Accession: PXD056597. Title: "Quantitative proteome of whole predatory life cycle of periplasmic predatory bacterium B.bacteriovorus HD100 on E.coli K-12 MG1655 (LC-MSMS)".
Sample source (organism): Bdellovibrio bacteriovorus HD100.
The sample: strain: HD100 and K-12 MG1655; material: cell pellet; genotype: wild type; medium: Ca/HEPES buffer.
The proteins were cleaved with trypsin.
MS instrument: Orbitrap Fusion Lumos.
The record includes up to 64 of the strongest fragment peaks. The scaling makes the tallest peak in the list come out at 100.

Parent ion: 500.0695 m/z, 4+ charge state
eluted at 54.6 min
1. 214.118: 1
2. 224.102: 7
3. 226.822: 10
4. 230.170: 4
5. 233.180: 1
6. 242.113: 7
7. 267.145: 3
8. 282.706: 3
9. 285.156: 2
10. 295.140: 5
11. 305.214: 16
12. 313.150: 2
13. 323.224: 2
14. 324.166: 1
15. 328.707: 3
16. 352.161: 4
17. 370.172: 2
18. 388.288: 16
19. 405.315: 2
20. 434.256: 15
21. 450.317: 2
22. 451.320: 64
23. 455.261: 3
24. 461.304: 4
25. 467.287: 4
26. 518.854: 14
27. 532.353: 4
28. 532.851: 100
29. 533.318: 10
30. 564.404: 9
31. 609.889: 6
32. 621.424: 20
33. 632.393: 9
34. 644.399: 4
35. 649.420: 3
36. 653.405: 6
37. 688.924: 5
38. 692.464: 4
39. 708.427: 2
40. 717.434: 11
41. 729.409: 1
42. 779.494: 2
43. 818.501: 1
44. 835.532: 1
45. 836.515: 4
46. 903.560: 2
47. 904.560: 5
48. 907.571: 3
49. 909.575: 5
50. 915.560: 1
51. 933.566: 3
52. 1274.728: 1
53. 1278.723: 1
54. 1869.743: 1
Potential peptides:
#1 [TMTpro]-EVVK[TMTpro]PGSAGLK[TMTpro] [high]
PTMs: a TMTpro tag on the N-terminus, a TMTpro tag on K4 and a TMTpro tag on K11
Precursor error: -0.7 ppm
Explained intensity: 73%
Backbone bonds with an ion: 9 of 10
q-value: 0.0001
Protein's organism: Bdellovibrio bacteriovorus
Observed mass: 1996.249 Da
Residues whose order the peaks leave open: none
Interpreted peaks: y1 = 451.320, y2 = 564.404, y2²⁺ = 282.706, y3 = 621.424, y4 = 692.464, y5 = 779.494, y6 = 836.515, y7 = 933.566, y7²⁺ = 467.287, b1 = 434.256, b3 = 632.393, b4²⁺ = 532.851, b6²⁺ = 609.889, b7²⁺ = 653.405, b8²⁺ = 688.924, b9²⁺ = 717.434, y6-H2O = 818.501, y7-H2O = 915.560, b7-H2O²⁺ = 644.399, b9-H2O²⁺ = 708.427, internal-PGS-H2O = 224.102, internal-PGS = 242.113, internal-PGSA = 313.150, internal-PGSAG = 370.172, cleaved tag = 305.214